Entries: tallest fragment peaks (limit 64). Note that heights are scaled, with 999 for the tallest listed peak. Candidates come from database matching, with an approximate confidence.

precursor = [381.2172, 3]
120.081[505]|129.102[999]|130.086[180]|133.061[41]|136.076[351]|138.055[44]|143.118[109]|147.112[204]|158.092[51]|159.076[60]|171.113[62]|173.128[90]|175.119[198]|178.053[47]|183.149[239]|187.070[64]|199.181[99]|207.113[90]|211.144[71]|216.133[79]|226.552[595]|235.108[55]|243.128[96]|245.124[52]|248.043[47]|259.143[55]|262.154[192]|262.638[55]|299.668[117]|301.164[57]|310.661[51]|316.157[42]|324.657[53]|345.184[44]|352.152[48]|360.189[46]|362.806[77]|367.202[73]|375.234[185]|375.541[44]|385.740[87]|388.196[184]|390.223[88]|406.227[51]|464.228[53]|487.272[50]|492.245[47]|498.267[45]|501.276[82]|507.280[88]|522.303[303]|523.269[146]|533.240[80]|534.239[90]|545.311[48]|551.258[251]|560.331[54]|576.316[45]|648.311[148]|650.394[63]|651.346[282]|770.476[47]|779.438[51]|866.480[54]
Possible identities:
* KFSKEFLSR [firm]
Share of listed intensity explained: 28%
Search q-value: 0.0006
Residues whose order the peaks leave open: none
Marked peaks: imm. F at 120.081 | y1-NH3 at 158.092 | y1 at 175.119 | y2-NH3 at 245.124 | b2-NH3 at 259.143 | y2 at 262.154 | y3 at 375.234 | parent-NH3+++ at 375.541 | y6++ at 390.223 | FSKE internal at 492.245 | y8-H2O++ at 498.267 | y8++ at 507.280 | y4 at 522.303 | y5 at 651.346 | y6 at 779.438 | y7 at 866.480

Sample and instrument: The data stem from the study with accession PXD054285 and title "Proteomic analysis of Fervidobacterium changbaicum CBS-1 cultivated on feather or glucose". The analysed material came from Fervidobacterium changbaicum. Conditions of this sample: strain: CBS-1; genome: CP026721. The digestion used trypsin. Data were collected on Orbitrap Exploris 480.